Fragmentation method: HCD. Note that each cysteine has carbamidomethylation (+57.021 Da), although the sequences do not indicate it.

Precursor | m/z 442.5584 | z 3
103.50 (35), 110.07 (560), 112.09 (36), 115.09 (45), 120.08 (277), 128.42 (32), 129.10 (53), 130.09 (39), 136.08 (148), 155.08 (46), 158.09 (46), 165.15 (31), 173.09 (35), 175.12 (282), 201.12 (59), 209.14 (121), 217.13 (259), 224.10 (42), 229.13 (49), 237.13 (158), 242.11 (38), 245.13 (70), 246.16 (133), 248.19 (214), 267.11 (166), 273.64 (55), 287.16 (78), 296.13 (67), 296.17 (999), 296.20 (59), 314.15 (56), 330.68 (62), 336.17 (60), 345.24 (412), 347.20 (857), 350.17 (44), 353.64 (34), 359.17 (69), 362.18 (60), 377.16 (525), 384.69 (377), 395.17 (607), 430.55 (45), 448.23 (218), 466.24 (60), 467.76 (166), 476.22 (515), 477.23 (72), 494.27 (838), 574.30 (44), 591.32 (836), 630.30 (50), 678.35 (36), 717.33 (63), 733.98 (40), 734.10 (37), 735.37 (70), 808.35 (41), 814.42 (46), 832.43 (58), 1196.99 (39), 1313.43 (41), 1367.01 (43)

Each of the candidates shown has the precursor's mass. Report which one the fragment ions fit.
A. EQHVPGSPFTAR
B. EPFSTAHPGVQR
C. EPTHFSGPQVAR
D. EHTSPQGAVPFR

Candidate A. Totals of matched b and y ions: 9 for A, 1 for B, 2 for C and 3 for D.

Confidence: very strong, 99%
Fragment annotation: 296.17 = y5++, 347.20 = y3+, 494.27 = y4+, 591.32 = y5+, 395.17 = b3+, 110.07 = imm(H), 377.16 = b3-H2O+, 476.22 = b4-H2O+, 175.12 = y1+, 120.08 = imm(F), 217.13 = int(PF-CO), 237.13 = int(HV), 246.16 = y2+, 209.14 = int(HV-CO), 287.16 = y5-H2O++, 245.13 = int(PF), 359.17 = b7-H2O++, 717.33 = b7-H2O+, 330.68 = y6-H2O++, 832.43 = y8+, 630.30 = b6-H2O+, 229.13 = y2-NH3+, 158.09 = y1-NH3+, 814.42 = y8-H2O+, 155.08 = int(PG), 574.30 = y5-NH3+, 224.10 = int(PGS-H2O), 242.11 = int(PGS), 112.09 = imm(R-NH3), 678.35 = y6+, 173.09 = int(TA)